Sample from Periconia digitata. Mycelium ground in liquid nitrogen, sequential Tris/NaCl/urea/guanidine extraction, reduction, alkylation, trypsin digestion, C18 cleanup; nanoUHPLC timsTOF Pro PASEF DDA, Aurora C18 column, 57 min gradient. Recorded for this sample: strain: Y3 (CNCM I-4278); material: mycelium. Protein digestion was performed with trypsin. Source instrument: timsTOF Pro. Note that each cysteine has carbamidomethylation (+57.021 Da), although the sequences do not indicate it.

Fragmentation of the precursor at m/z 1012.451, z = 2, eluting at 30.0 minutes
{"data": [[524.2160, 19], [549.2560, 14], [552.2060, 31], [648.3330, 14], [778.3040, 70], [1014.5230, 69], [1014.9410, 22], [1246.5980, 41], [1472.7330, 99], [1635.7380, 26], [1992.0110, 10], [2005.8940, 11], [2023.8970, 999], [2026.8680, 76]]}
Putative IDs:
- LCDYPEPGPEFAVASESR (good, 90%)
Theoretical neutral mass: 2022.8993 Da | Cleavages seen: 5 of 17 | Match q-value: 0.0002 | From protein: Apple domain-containing protein (PDIGIT_LOCUS3275, A0A9W4U8A5) | Position in protein: 46-63 | Observed mass: 2022.887 Da | Stretches of unproven order: L1-D3, P5-E6, P7-A12, A14-R18
Ion assignments: a4+ at 524.2160; y5+ at 549.2560; b4+ at 552.2060; y6+ at 648.3330; b6+ at 778.3040; y12+ at 1246.5980; y15+ at 1635.7380; parent+ at 2023.8970